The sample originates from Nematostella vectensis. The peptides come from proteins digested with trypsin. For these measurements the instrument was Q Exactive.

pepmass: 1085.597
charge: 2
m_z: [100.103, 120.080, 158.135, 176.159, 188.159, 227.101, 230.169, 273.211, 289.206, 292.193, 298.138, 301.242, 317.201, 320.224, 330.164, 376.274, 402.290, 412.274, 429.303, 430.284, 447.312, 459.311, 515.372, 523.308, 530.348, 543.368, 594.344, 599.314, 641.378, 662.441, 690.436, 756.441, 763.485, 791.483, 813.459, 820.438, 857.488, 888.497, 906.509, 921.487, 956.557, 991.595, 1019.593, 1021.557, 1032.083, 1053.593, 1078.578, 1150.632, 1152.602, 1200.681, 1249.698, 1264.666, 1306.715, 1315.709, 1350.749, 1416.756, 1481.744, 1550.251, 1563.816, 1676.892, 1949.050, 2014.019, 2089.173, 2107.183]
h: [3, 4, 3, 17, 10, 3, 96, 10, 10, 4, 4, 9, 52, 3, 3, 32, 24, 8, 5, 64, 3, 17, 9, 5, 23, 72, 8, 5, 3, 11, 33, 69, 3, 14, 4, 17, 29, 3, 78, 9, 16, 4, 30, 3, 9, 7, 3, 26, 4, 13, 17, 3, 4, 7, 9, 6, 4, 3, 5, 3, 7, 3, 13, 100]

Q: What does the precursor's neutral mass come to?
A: 2169.179 Da, where the mass equals 2 times (m/z − 1.00728).

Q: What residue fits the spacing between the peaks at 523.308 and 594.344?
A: Delta = 71.036; match: alanine (A) (residue mass 71.037).

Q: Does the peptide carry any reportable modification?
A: Yes, this peptide has a TMT 6/10/11-plex tag on the N-terminus, oxidation on M14 and a TMT 6/10/11-plex tag on K15.

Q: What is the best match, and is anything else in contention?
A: [+229.1629]-SILFTDIMVTPEAM[+15.9949]K[+229.1629] (near certain)

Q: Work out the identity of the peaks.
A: 120.080 = F immonium, 227.101 = PE internal, 230.169 = tag ion, 289.206 = a1+, 298.138 = PEA internal, 317.201 = b1+, 330.164 = TDI internal, 376.274 = y1+, 402.290 = a2+, 412.274 = b2-H2O+, 430.284 = b2+, 459.311 = y2-CH4SO+, 515.372 = a3+, 523.308 = y2+, 530.348 = y3-CH4SO+, 543.368 = b3+, 594.344 = y3+, 662.441 = a4+, 690.436 = b4+, 756.441 = y5-CH4SO+, 763.485 = a5+, 791.483 = b5+, 820.438 = y5+, 857.488 = y6-CH4SO+, 888.497 = b6-H2O+, 906.509 = b6+, 921.487 = y6+, 956.557 = y7-CH4SO+, 991.595 = a7+, 1019.593 = b7+, 1053.593 = parent-CH4SO++, 1150.632 = b8+, 1200.681 = y9-CH4SO+, 1249.698 = b9+, 1315.709 = y10-CH4SO+, 1350.749 = b10+, 1416.756 = y11-CH4SO+, 1563.816 = y12-CH4SO+